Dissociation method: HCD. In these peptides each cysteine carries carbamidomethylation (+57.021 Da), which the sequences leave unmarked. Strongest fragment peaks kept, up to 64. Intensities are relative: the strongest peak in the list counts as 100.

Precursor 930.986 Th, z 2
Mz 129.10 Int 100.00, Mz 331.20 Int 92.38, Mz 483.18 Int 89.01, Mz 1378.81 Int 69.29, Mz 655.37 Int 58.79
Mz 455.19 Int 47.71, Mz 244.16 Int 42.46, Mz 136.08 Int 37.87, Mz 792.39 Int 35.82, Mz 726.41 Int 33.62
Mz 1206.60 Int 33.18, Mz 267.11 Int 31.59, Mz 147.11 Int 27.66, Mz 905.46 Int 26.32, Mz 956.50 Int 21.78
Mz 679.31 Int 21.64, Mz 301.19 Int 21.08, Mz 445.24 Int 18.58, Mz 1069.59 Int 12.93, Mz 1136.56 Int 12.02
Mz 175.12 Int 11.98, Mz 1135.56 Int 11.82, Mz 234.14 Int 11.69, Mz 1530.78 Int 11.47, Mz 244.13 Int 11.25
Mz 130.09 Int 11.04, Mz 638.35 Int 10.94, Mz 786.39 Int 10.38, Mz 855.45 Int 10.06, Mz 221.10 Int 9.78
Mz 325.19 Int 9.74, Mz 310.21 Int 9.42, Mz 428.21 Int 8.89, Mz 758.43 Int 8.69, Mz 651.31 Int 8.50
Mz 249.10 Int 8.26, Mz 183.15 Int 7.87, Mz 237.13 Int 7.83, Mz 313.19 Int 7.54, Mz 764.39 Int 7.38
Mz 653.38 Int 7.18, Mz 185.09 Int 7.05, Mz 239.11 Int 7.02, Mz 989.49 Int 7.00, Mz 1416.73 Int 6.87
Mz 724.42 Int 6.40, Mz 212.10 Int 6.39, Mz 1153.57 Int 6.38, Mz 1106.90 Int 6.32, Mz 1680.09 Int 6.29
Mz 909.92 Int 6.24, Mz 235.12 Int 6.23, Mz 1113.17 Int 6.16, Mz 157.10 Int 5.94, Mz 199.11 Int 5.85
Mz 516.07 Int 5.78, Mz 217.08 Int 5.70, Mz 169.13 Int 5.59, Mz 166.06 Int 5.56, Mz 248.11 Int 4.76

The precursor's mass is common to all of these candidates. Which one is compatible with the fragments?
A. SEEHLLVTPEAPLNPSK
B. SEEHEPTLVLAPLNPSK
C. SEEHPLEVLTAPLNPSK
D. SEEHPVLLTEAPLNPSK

Best fit: D
Matched b and y ions: 15 for A, 14 for B, 14 for C and 19 for D.

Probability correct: 99%
Peak labels:
129.10 → y1-H2O
331.20 → y3
483.18 → b4
655.37 → y6
455.19 → a4
792.39 → b7
726.41 → y7
1206.60 → b11
267.11 → int EH
147.11 → y1
905.46 → b8
956.50 → y9
679.31 → b6
445.24 → y4
1069.59 → y10
1136.56 → b10 M+1
1135.56 → b10
234.14 → y2
1530.78 → b14
130.09 → y1-NH3
638.35 → y6-NH3
855.45 → y8
325.19 → int PLN
310.21 → int PVL
428.21 → y4-NH3
758.43 → y14++
249.10 → int EH-H2O
313.19 → y3-H2O
764.39 → a7
185.09 → int PS
239.11 → int EH-CO
1416.73 → b13
212.10 → int NP
235.12 → int HP
157.10 → int PS-CO
217.08 → b2